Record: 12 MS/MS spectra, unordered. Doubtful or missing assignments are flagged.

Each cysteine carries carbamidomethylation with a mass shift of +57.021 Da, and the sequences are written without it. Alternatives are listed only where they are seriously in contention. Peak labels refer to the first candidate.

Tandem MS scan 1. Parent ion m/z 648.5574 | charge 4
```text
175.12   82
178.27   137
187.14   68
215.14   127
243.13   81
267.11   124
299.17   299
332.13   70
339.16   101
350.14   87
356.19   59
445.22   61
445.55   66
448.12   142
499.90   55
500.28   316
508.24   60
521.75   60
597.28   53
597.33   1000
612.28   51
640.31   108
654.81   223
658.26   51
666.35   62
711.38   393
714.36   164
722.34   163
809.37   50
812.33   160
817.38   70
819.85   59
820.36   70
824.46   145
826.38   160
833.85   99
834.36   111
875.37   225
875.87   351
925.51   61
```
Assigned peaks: 175.12: y1 | 500.28: y4 | 597.33: y5 | 299.17: y5^2 | 711.38: y6 | 356.19: y6^2 | 824.46: y7 | 925.51: y8 | 267.11: b2 | 448.12: b3 | 658.26: b5 | 833.85: b13^2 | 350.14: b3-H3PO4 | 654.81: b11-H3PO4^2 | 875.37: b14-H2O^2 | 187.14: internal TL-CO | 215.14: internal TL | 834.36: b13^2+i | 875.87: b14-H2O^2+i
Assignment: HET(ph)PLNIRPTS(ph)PYTLNPPVER
Confidence: 90%
Competing matches: HET(ph)PLNIRPT(ph)SPYTLNPPVER (10%)

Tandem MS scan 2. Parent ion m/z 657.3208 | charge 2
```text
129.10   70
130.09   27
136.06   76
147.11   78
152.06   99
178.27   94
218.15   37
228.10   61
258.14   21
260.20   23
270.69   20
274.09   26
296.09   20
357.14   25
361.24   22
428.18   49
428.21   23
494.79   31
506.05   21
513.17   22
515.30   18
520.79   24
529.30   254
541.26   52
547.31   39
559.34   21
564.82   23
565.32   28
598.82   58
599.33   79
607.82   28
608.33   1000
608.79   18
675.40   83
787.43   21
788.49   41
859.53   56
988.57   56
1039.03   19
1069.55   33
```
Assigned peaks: 147.11: y1 | 260.20: y2 | 361.24: y3 | 547.31: y5 | 675.40: y6 | 788.49: y7 | 859.53: y8 | 988.57: y9 | 494.79: y9^2 | 129.10: y1-H2O | 130.09: y1-NH3 | 529.30: y5-H2O | 564.82: y11-H3PO4^2 | 228.10: b3-H3PO4 | 357.14: b4-H3PO4 | 428.18: b5-H3PO4 | 541.26: b6-H3PO4 | 428.21: b9-H3PO4^2 | 1069.55: b11-H3PO4 | 608.33: prec-H3PO4^2 | 565.32: y11-H3PO4^2+i
Assignment: SAS(ph)EAIKGETLK
Confidence: 90%
Competing matches: S(ph)ASEAIKGETLK (5%)

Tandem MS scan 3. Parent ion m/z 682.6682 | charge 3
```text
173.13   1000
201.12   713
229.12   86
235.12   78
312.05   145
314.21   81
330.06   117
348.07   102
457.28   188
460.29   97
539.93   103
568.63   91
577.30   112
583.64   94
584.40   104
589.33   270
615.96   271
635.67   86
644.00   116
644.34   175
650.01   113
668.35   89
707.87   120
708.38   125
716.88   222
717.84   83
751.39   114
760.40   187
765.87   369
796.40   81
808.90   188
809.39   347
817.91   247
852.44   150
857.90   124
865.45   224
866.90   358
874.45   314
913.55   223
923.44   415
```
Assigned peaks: no assignments
Assignment: unknown

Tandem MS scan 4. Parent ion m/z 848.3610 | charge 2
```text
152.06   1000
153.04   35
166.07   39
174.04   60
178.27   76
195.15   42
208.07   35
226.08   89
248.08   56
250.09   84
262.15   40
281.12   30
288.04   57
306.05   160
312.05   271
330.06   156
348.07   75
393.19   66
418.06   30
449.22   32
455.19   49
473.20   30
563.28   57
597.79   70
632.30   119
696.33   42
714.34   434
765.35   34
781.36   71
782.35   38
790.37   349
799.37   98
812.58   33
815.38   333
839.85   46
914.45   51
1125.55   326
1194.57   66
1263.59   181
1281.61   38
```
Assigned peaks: 262.15: y2 | 393.19: y3 | 714.34: y6 | 815.38: y7 | 914.45: y8 | 1125.55: y10 | 563.28: y10^2 | 696.33: y6-H2O | 449.22: y8-NH3^2 | 1194.57: y11-H3PO4 | 597.79: y11-H3PO4^2 | 1281.61: y12-H3PO4 | 473.20: b5-H3PO4 | 799.37: prec-H3PO4^2 | 839.85: prec-NH3^2
Assignment: TSQSS(ph)PNVTPSHMSR
Confidence: 98%

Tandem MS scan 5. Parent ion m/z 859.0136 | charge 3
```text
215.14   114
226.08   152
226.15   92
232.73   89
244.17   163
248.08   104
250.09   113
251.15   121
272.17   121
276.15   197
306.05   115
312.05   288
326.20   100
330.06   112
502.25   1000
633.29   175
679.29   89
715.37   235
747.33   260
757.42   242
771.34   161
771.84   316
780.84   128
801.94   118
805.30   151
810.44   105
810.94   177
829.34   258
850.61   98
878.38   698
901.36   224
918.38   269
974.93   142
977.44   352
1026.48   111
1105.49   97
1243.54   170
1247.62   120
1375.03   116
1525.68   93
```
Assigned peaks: no assignments
Assignment: none found

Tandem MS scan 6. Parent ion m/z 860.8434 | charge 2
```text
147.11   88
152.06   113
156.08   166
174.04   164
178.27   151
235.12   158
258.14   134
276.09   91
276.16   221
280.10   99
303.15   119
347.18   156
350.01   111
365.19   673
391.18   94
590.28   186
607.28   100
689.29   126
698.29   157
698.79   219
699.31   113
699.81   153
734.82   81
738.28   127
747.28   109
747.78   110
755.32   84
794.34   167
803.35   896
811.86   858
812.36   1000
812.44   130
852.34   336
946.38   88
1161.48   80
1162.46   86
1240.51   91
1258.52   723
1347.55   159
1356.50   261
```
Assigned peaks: 147.11: y1 | 276.16: y2 | 391.18: y3 | 590.28: y5 | 1356.50: y12 | 747.28: y13^2 | 365.19: b3 | 258.14: y2-H2O | 946.38: y9-H3PO4 | 1161.48: y11-H3PO4 | 1258.52: y12-H3PO4 | 698.29: y13-H3PO4^2 | 738.28: y13-H2O^2 | 755.32: y14-H3PO4^2 | 347.18: b3-H2O | 1347.55: b13-H3PO4 | 811.86: prec-H3PO4^2 | 852.34: prec-NH3^2 | 235.12: internal HP | 698.79: y13-H3PO4^2+i | 747.78: y13^2+i | 812.36: prec-H3PO4^2+i | 1162.46: y11-H3PO4+i
Assignment: LNHPSQGS(ph)DDAQDEK
Confidence: 80%
Competing matches: LNHPS(ph)QGSDDAQDEK (20%)

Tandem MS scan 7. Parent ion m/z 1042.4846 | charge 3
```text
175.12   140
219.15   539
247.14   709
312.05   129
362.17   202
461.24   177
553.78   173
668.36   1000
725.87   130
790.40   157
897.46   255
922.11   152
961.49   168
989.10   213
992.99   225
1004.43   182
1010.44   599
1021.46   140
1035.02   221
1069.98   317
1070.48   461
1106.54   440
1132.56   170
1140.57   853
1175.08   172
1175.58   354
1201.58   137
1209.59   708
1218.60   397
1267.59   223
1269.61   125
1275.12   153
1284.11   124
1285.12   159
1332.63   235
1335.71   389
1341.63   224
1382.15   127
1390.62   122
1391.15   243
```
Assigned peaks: 175.12: y1 | 1335.71: y11 | 668.36: y11^2 | 725.87: y12^2 | 790.40: y13^2 | 897.46: y15^2 | 961.49: y16^2 | 1035.02: y17^2 | 1140.57: y19^2 | 1267.59: y21^2 | 1390.62: y23^2 | 247.14: b2 | 461.24: b4 | 1175.08: y20-H3PO4^2 | 1218.60: y21-H3PO4^2 | 1284.11: y22-H3PO4^2 | 1341.63: y23-H3PO4^2 | 219.15: a2 | 362.17: internal FVD | 1175.58: y20-H3PO4^2+i
Assignment: VFVDMSS(ph)PNFQTLEDPHRDEIINSVR
Confidence: 95%

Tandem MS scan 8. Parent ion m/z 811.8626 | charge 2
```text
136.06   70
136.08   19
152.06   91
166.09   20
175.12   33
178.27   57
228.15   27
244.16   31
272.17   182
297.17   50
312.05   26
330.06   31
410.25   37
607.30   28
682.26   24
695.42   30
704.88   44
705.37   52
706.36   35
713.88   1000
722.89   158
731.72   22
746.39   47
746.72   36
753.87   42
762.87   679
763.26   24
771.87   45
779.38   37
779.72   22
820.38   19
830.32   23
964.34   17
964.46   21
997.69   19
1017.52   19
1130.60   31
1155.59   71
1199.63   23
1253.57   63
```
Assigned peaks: 175.12: y1 | 272.17: y2 | 830.32: y6 | 228.15: b2 | 607.30: b5 | 706.36: b6 | 1017.52: y9-H3PO4 | 1130.60: y10-H3PO4 | 297.17: b3-H3PO4 | 410.25: b4-H3PO4 | 695.42: b7-H3PO4 | 1253.57: b11-H3PO4 | 762.87: prec-H3PO4^2 | 136.08: Y immonium
Assignment: RAS(ph)LVVSPYMS(ph)PR
Confidence: 99%

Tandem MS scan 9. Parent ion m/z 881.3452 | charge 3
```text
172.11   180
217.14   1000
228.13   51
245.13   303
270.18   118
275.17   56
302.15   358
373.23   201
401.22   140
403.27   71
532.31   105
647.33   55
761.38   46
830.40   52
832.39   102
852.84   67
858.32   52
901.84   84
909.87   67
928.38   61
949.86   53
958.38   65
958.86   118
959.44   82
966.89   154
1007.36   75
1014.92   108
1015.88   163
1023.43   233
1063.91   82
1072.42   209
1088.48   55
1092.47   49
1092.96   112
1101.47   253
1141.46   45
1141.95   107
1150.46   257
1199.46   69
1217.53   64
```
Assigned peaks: 275.17: y2 | 403.27: y3 | 532.31: y4 | 647.33: y5 | 761.38: y6 | 928.38: y7 | 1199.46: y20^2 | 245.13: b2 | 302.15: b3 | 401.22: b4 | 830.40: y7-H3PO4 | 959.44: y8-H3PO4 | 1088.48: y9-H3PO4 | 1217.53: y10-H3PO4 | 858.32: y14-H3PO4^2 | 901.84: y15-H3PO4^2 | 1015.88: y17-H3PO4^2 | 1072.42: y18-H3PO4^2 | 1150.46: y20-H3PO4^2 | 217.14: a2 | 373.23: a4 | 228.13: internal LN | 270.18: internal IGV
Assignment: MIGVLNNSS(ph)ESDEEES(ph)NDEKQK
Confidence: 55%
Competing matches: MIGVLNNSSES(ph)DEEES(ph)NDEKQK (25%); MIGVLNNS(ph)SESDEEES(ph)NDEKQK (15%)

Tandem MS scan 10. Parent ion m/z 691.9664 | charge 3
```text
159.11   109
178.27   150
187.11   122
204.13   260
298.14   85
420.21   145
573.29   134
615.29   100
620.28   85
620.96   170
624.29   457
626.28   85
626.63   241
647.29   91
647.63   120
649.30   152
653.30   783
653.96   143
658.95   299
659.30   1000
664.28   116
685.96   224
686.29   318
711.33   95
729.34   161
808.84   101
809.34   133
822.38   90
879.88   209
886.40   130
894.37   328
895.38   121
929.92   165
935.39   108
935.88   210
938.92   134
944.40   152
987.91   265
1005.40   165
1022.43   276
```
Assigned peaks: 204.13: y2 | 420.21: y4 | 664.28: y6 | 894.37: y8 | 1022.43: y9 | 624.29: y11^2 | 879.88: y15^2 | 944.40: y16^2 | 987.91: y17^2 | 658.95: y17^3 | 187.11: b2 | 573.29: b5 | 935.88: b16^2 | 1005.40: y9-NH3 | 615.29: y11-H2O^2 | 935.39: y16-H2O^2 | 938.92: y17-H3PO4^2 | 298.14: b3-H2O | 729.34: b7-H3PO4 | 822.38: b15-H3PO4^2 | 159.11: a2 | 685.96: prec-H2O^3 | 686.29: prec-NH3^3 | 895.38: y8+i
Assignment: VSEKESS(ph)PKQTEEDSEGK
Confidence: 75%
Competing matches: VSEKES(ph)SPKQTEEDSEGK (20%)

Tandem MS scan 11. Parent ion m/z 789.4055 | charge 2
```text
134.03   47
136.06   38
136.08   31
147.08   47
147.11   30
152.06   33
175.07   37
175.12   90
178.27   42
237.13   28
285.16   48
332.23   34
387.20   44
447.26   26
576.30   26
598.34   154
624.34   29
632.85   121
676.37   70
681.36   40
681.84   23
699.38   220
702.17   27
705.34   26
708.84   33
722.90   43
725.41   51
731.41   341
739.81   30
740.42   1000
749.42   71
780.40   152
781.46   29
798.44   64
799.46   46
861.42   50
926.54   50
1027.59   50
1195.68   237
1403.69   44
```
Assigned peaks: 175.12: y1 | 387.20: y3 | 699.38: y6 | 798.44: y7 | 926.54: y8 | 1027.59: y9 | 1195.68: y11 | 598.34: y11^2 | 681.84: y12^2 | 1403.69: b13 | 681.36: y6-H2O | 632.85: y12-H3PO4^2 | 676.37: y13-H3PO4^2 | 285.16: b3-H3PO4 | 781.46: b8-H3PO4 | 861.42: b8-H2O | 740.42: prec-H3PO4^2 | 780.40: prec-H2O^2 | 799.46: y7+i
Assignment: KSS(ph)PATKVPSKPDR
Confidence: 99%

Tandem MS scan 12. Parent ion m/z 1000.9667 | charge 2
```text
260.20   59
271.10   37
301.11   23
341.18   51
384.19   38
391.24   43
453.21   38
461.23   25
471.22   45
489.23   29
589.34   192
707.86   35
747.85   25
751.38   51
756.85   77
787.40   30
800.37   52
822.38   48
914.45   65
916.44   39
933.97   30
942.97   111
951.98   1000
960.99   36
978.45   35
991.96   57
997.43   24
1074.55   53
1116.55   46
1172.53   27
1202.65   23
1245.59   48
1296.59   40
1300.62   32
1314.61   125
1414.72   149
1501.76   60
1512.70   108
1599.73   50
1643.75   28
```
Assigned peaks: 260.20: y2 | 391.24: y3 | 589.34: y5 | 1172.53: y10 | 1300.62: y11 | 1512.70: y13 | 756.85: y13^2 | 1599.73: y14 | 800.37: y14^2 | 489.23: b6 | 916.44: b10 | 1116.55: b12 | 1245.59: b13 | 787.40: y7-H3PO4 | 1074.55: y10-H3PO4 | 1202.65: y11-H3PO4 | 1414.72: y13-H3PO4 | 707.86: y13-H3PO4^2 | 747.85: y13-H2O^2 | 1501.76: y14-H3PO4 | 751.38: y14-H3PO4^2 | 271.10: b4-H2O | 384.19: b5-H2O | 471.22: b6-H2O | 1314.61: b14-H3PO4 | 1643.75: b17-H3PO4 | 822.38: b17-H3PO4^2 | 461.23: a6 | 951.98: prec-H3PO4^2 | 991.96: prec-H2O^2 | 341.18: internal PDK
Assignment: GGSSLSPDKSSLES(ph)PTMLK
Confidence: 99%

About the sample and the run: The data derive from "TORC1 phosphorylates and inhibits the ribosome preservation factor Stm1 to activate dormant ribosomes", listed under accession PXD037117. Species listed for the study: Saccharomyces cerevisiae and Homo sapiens. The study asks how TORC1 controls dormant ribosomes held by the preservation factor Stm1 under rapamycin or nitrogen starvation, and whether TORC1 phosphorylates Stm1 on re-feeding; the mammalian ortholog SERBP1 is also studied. Acquisition instrument: Orbitrap Fusion Lumos.